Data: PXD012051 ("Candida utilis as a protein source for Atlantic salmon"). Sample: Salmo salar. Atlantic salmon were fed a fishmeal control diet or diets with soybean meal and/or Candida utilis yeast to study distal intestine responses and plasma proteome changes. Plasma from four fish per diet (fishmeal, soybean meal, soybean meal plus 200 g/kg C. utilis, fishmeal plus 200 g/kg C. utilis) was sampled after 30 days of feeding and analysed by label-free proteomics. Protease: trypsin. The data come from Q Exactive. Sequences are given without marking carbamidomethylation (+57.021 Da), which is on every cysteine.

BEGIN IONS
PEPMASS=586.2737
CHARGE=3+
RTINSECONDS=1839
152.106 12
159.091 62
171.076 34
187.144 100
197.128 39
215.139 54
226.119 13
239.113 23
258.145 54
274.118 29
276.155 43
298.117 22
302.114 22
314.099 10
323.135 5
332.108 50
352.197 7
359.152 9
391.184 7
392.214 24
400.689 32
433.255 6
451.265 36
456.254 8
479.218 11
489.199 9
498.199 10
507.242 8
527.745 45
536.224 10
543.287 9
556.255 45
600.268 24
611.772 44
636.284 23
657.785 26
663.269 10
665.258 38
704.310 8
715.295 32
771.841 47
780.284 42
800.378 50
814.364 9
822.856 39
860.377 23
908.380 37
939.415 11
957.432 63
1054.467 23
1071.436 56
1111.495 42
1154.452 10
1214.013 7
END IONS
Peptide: LTLDDKYKDNCDEK [firm]
Monoisotopic mass: 1755.7985 Da; Precursor mass error: +0.4 ppm; Intensity explained: 40%; Bonds covered: 10 of 13; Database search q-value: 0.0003; Species: Salmo salar; Residues the ladder does not order: L1-T2, N10-C11, E13-K14
Labelled peaks:
187.14  a2
197.13  b2-H2O
215.14  b2
258.15  y2-H2O
276.16  y2
391.18  y3
536.22  y8^2+
600.27  y9^2+
657.79  y10^2+
665.26  y5
715.30  y11^2+
771.84  y12^2+
780.28  y6
908.38  y7
1071.44  y8
Likely co-fragmented peptide: TDDWQGPPSHEDGSTK, 3+, precursor 586.25. Ions: b3 332.11, y4 392.21, y5 507.24, y6 636.28, y8 860.38, y9 957.43, y11 1111.50